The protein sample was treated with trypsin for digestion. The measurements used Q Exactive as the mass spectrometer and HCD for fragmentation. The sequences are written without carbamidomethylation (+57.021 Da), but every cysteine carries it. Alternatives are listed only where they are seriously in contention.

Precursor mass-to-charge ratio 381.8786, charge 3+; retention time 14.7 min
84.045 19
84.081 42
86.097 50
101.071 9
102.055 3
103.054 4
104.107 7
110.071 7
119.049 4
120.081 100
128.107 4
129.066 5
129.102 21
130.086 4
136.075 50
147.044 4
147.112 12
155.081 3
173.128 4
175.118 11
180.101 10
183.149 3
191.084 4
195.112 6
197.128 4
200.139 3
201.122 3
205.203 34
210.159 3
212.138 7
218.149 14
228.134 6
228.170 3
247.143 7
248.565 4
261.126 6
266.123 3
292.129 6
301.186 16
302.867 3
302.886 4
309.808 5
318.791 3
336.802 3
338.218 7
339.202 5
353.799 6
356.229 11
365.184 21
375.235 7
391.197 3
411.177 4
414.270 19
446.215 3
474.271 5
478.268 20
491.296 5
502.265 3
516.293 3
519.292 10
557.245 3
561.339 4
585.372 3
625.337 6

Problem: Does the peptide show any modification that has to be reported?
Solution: Yes. Mods: oxidation on M7.

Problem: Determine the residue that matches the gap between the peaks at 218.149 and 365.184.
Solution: The distance between the peaks is 147.035, which fits the residue mass of methionine (M) with oxidation, 147.035.

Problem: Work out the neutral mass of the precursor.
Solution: A neutral mass of 1142.614 Da follows from (m/z − 1.00728) × 3.

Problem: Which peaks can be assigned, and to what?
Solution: immonium F at 120.08 | immonium Y at 136.08 | immonium L/I at 86.10 | immonium K-NH3 at 84.08 | y1-H2O at 129.10 | y3 at 365.18 | y4 at 478.27 | immonium Q-NH3 at 84.05 | y4-CH4SO at 414.27 | y3-CH4SO at 301.19 | y2 at 218.15 | y1 at 147.11 | b3 at 356.23 | b4 at 519.29 | immonium Q at 101.07 | b3-H2O at 338.22 | int IM[Oxidation] at 261.13 | int QY at 292.13 | y5 at 625.34 | int VQ at 228.13 | a4 at 491.30 | b3-NH3 at 339.20 | y1-NH3 at 130.09 | y5-CH4SO at 561.34 | int VQY at 391.20 | y2-H2O at 200.14 | b2-H2O at 210.16 | y2-NH3 at 201.12 | b2 at 228.17 | b4-NH3 at 502.27

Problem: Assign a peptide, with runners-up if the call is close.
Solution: KVQYFIM[Oxidation]AK [99%]

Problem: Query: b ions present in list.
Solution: b2, b3 and b4.

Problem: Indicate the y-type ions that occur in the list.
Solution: y1, y2, y3, y4 and y5.

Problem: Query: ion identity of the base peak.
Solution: m/z 120.081 is due to immonium F, that is, the immonium ion of phenylalanine.